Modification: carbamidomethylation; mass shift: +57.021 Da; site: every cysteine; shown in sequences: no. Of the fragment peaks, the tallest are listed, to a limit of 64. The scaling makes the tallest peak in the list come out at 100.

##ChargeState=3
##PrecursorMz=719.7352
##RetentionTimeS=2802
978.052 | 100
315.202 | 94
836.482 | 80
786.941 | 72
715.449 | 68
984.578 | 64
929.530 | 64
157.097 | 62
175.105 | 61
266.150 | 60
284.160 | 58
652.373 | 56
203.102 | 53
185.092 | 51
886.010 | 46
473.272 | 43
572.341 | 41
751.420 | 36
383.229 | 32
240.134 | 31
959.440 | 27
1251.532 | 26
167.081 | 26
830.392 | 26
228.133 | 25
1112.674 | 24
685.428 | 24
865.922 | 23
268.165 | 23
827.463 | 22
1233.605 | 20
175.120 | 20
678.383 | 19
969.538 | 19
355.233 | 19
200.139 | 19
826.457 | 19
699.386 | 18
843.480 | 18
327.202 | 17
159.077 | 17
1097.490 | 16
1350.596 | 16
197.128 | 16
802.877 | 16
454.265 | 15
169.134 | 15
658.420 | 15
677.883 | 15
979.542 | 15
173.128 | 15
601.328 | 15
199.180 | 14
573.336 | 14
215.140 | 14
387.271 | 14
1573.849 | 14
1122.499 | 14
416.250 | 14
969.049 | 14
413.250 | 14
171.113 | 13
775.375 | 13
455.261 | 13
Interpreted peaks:
m/z 157.097: internal-VG
m/z 159.077: internal-GT
m/z 171.113: internal-VA
m/z 175.105: a2
m/z 185.092: b2-H2O
m/z 200.139: y2-H2O
m/z 203.102: b2
m/z 228.133: y5-H2O²⁺
m/z 266.150: internal-PSV-H2O
m/z 284.160: internal-PSV
m/z 315.202: y3
m/z 383.229: internal-PSVV
m/z 416.250: y4
m/z 454.265: internal-PSVVA
m/z 455.261: y5-H2O
m/z 473.272: y5
m/z 572.341: y6
m/z 652.373: y19³⁺
m/z 677.883: y13²⁺
m/z 678.383: y13²⁺ M+1
m/z 685.428: y7
m/z 751.420: y14²⁺
m/z 786.941: y15²⁺
m/z 827.463: y16-H2O²⁺
m/z 836.482: y16²⁺
m/z 886.010: y17²⁺
m/z 929.530: y18²⁺
m/z 969.049: y19-H2O²⁺
m/z 969.538: y19-NH3²⁺
m/z 978.052: y19²⁺
m/z 984.578: y10
m/z 1112.674: y11
Top hit: TTPSVVAFNQKGELLVGTPAK - 99%
PTMs: none; Elemental formula: C97H161N25O30; Calculated mass: 2156.1841 Da; Error: -0.2 ppm; Backbone bonds with an ion: 14 of 20; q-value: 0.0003; Neutral mass: 2156.184 Da

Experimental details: Digestion enzyme: trypsin. The instrument was Q Exactive HF.